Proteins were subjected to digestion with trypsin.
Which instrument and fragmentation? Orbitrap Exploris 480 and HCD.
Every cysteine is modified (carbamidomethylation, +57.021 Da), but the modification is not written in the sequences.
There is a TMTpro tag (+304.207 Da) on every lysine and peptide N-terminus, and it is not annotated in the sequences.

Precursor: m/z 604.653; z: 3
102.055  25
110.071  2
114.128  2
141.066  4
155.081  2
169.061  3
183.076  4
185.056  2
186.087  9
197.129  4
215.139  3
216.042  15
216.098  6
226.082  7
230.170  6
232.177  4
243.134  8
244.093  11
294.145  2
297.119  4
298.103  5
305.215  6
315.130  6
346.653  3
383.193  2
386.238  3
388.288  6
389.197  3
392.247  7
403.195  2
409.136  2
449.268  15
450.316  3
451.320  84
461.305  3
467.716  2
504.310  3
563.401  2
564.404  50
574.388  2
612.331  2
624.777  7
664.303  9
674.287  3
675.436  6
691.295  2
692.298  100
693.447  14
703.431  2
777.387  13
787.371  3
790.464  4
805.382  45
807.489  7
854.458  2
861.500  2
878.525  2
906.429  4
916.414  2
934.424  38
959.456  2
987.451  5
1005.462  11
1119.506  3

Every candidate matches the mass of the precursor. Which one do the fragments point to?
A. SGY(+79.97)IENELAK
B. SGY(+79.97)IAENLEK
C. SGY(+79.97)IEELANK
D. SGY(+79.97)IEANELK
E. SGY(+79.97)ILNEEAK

Selected: D, SGY(+79.97)IEANELK.

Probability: 99%
Ions assigned:
y1: 451.320
y2: 564.404
y3: 693.447
y4: 807.489
y5: 878.525
b1: 392.247
b2: 449.268
b3: 692.298
b4: 805.382
b5: 934.424
b6: 1005.462
b7: 1119.506
y3-H2O: 675.436
y4-NH3: 790.464
y5-NH3: 861.500
b3-H2O: 674.287
b4-H2O: 787.371
b5-H2O: 916.414
b6-H2O: 987.451
a3: 664.303
a4: 777.387
a5: 906.429
int AN: 186.087
int IE-CO: 215.139
int NE-CO: 216.098
int NE-H2O: 226.082
int IE: 243.134
int NE: 244.093
int EAN-H2O: 297.119
int EAN: 315.130
imm. E: 102.055
imm. Y(ph): 216.042
tag ion: 305.215